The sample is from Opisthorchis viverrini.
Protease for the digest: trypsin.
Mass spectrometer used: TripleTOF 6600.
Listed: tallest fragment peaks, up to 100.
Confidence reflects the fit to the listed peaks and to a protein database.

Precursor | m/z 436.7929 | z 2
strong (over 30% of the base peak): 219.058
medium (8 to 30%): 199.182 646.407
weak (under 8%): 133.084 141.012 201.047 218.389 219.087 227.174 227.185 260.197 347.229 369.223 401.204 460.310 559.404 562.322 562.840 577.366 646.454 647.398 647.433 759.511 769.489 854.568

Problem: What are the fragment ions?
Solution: y2 at 260.197; y3 at 347.229; y4 at 460.310; y6 at 646.407; y7 at 759.511; b2 at 227.174; a2 at 199.182

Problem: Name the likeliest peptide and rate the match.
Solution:
#1 LLSVISLK	98%

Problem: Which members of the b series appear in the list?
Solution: b2.

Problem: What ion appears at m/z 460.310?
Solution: The ion y4 accounts for m/z 460.310: the last 4 residues (ISLK), charge 1+.